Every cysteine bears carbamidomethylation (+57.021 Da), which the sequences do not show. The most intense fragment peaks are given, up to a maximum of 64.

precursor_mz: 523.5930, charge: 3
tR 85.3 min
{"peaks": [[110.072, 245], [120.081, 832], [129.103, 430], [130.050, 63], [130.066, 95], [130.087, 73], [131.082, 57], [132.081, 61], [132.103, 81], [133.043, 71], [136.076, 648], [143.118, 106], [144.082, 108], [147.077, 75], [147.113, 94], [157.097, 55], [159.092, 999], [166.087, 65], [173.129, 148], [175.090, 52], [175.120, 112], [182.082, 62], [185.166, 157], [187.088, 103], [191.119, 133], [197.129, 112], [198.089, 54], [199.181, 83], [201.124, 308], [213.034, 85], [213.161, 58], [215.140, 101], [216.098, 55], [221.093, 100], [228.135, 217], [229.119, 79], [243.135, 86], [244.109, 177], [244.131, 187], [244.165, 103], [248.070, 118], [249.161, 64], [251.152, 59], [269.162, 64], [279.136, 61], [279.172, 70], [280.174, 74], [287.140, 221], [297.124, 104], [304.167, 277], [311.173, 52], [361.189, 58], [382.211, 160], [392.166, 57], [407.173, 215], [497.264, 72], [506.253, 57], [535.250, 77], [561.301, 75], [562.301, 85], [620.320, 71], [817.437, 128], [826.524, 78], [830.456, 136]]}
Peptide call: SCQSIYPLHDVHI
Certainty: more likely than not
Precursor neutral mass: 1567.757 Da
Annotated peaks: y1 at 132.10; y2 at 269.16; y5 at 620.32; y7 at 830.46; y8++ at 497.26; b2 at 248.07; y2-H2O at 251.15; b9-NH3++ at 535.25; imm H at 110.07; imm C(cam) at 133.04; imm Y at 136.08

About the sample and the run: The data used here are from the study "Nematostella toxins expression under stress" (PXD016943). Derived from Nematostella vectensis. Digestion was done with trypsin. Setup: Q Exactive, HCD.